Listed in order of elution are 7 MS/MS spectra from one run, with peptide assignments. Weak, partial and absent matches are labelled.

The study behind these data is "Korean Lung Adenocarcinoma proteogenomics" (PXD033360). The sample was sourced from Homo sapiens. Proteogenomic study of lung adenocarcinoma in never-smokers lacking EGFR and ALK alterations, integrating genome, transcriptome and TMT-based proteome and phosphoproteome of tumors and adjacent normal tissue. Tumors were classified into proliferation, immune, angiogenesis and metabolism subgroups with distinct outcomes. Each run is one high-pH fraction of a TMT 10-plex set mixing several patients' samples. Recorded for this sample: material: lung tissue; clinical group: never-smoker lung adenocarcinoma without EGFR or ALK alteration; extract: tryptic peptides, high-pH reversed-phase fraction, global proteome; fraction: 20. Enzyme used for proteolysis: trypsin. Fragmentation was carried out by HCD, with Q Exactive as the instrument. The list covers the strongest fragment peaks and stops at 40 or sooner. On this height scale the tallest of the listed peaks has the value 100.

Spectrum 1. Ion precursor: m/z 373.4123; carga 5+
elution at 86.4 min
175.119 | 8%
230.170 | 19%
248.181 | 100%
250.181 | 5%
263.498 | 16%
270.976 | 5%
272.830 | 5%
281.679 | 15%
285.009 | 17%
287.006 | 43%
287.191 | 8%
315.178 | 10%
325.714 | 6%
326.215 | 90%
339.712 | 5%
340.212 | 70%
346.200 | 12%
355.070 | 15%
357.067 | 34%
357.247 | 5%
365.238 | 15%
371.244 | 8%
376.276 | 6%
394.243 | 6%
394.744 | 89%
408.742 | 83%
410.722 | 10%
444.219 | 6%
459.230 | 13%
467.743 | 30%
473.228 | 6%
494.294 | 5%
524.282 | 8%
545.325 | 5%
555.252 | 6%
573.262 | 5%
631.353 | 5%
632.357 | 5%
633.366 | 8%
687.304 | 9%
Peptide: no peptide assigned

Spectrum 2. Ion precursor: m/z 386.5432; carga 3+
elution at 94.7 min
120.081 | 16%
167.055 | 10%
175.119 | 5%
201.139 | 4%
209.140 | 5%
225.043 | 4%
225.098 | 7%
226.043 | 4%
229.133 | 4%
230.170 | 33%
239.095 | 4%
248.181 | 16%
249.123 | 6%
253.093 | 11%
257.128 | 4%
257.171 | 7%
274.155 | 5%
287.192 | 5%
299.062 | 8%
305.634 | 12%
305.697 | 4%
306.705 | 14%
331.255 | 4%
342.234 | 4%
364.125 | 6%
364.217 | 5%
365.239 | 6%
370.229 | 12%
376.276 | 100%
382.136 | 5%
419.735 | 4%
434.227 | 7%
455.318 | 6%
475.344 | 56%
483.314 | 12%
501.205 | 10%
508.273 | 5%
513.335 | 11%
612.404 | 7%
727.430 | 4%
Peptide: unknown

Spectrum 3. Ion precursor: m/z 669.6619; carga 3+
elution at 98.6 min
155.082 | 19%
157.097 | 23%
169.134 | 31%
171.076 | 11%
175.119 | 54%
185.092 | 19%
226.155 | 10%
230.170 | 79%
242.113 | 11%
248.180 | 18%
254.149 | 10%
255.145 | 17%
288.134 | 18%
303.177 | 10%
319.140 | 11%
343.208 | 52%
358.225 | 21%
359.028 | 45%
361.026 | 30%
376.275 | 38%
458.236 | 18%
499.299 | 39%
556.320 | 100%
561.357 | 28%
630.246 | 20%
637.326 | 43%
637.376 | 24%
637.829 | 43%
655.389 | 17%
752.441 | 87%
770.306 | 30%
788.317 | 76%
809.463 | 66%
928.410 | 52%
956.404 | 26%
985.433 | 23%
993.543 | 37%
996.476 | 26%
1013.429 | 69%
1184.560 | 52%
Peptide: no confident match

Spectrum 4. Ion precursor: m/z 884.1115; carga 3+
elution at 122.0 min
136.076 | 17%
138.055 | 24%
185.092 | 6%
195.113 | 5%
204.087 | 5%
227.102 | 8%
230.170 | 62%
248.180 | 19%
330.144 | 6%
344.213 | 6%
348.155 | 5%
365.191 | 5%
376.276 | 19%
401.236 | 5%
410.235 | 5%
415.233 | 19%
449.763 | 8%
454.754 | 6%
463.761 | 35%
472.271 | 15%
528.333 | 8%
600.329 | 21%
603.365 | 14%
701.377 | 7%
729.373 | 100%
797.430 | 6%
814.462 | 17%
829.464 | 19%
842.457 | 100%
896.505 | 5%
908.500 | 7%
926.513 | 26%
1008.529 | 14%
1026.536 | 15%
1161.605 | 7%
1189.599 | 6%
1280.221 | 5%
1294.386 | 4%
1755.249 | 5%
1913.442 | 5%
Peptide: [+229.1629]-NQQEIPSYLNDEPPEGSM[+15.9949]K[+229.1629] - 0.90
Mods: a TMT 6/10/11-plex tag on the N-terminus, oxidation on M18 and a TMT 6/10/11-plex tag on K19
Chemical formula: C108[13C]8H182N26[15N]2O40S
Calculated mass: 2649.2998 Da
Matched intensity: 74%
Fragment matches: 136.076: Imm-Y | 185.092: internal PS | 195.113: internal PP | 227.102: internal EP | 230.170: cleaved tag | 330.144: internal PSY-H2O | 344.213: b1 | 348.155: internal PSY | 376.276: y1 | 472.271: b2 | 600.329: b3 | 603.365: y4-CH4SO | 701.377: a4 | 729.373: b4 | 814.462: a5 | 829.464: y6-CH4SO | 842.457: b5 | 926.513: y7-CH4SO | 1008.529: b7-H2O | 1026.536: b7 | 1161.605: a8 | 1189.599: b8

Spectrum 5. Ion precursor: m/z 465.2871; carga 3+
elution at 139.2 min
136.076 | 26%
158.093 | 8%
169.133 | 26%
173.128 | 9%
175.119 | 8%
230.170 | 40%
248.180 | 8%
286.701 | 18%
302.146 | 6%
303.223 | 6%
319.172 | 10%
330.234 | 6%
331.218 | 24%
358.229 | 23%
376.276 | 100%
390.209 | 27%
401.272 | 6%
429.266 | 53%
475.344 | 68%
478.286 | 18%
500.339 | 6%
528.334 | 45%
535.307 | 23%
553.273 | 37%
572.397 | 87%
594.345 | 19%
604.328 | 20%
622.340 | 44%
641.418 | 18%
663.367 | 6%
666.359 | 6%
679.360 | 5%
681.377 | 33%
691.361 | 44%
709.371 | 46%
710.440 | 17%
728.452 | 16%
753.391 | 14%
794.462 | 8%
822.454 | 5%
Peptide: [+229.1629]-TFGSSLPVK[+229.1629] - 0.99
Mods: a TMT 6/10/11-plex tag on the N-terminus and a TMT 6/10/11-plex tag on K9
Chemical formula: C59[13C]8H110N12[15N]2O17
Calculated mass: 1392.8382 Da
Matched intensity: 61%
Fragment matches: 230.170: cleaved tag | 286.701: y3^2 | 303.223: a1 | 331.218: b1 | 376.276: y1 | 475.344: y2 | 478.286: b2 | 535.307: b3 | 572.397: y3 | 594.345: a4 | 604.328: b4-H2O | 622.340: b4 | 681.377: a5 | 691.361: b5-H2O | 709.371: b5 | 794.462: a6 | 822.454: b6

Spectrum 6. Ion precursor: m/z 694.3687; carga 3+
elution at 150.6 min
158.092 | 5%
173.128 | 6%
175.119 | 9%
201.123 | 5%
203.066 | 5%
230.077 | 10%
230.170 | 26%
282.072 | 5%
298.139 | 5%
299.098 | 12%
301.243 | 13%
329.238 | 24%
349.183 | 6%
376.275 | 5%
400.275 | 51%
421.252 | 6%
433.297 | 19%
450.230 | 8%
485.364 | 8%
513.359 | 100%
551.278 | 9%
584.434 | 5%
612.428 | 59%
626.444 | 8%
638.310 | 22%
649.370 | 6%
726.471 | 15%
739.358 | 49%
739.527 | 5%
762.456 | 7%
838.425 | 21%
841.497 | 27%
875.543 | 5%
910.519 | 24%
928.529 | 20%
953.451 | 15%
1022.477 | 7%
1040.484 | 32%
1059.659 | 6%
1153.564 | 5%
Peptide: [+229.1629]-VALVNDSLSDVTSTTSSR - 0.99
Mods: a TMT 6/10/11-plex tag on the N-terminus
Chemical formula: C83[13C]4H150N23[15N]O34
Calculated mass: 2080.0851 Da
Matched intensity: 87%
Fragment matches: 158.092: y1-NH3 | 173.128: internal SL-CO | 175.119: y1 | 201.123: internal SL | 203.066: internal DS | 230.077: internal ND | 230.170: cleaved tag | 301.243: a1 | 329.238: b1 | 349.183: y3 | 400.275: b2 | 450.230: y4 | 485.364: a3 | 513.359: b3 | 551.278: y5 | 584.434: a4 | 612.428: b4 | 638.310: y6 | 726.471: b5 | 739.358: y7 | 838.425: y8 | 841.497: b6 | 910.519: b7-H2O | 928.529: b7 | 953.451: y9 | 1022.477: y10-H2O | 1040.484: y10 | 1153.564: y11
Probably co-isolated: [+229.1629]-VAIIITDGK[+229.1629], 2+, precursor 694.45. Ions: 376.275: y1 | 433.297: y2 | 626.444: b4 | 649.370: y4 | 739.527: b5 | 762.456: y5 | 875.543: y6 | 1059.659: y8

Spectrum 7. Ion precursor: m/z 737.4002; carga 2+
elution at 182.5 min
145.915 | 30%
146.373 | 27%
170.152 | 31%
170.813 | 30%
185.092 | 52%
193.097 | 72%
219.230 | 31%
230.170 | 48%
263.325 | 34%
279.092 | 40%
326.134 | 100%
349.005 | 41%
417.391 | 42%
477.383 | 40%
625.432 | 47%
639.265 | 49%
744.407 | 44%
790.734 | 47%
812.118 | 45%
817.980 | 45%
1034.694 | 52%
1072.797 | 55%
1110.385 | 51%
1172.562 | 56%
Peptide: no confident match